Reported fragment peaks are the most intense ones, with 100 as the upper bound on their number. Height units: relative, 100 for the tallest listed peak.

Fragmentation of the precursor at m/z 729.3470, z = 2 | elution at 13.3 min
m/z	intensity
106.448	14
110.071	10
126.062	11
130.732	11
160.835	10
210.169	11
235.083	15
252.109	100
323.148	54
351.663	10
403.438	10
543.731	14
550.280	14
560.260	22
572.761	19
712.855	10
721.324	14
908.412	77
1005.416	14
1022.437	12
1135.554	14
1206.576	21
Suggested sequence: NHALNPNHPC[Carbamidomethyl]QR (90%)
Formula: C59H92N24O18S | Calculated mass: 1456.6742 Da | Precursor mass error: +3.6 ppm | Intensity explained: 70% | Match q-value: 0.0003 | Order taken from the database: N1-H2, L4-N5, P6-H8, P9-R12
Peak identities:
- 110.071: Imm-H
- 235.083: b2-NH3
- 252.109: b2
- 323.148: b3
- 550.280: b5
- 560.260: y4
- 908.412: y7
- 1005.416: y8-NH3
- 1135.554: y9
- 1206.576: y10

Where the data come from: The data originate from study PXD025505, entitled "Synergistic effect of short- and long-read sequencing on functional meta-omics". Sample details: organism: human gut metagenome; material: feces; clinical group: healthy; extract: protein fraction from sequential DNA/RNA/protein extraction, in-gel tryptic digest. The proteins underwent trypsin digestion. The measurements were made on Q Exactive HF.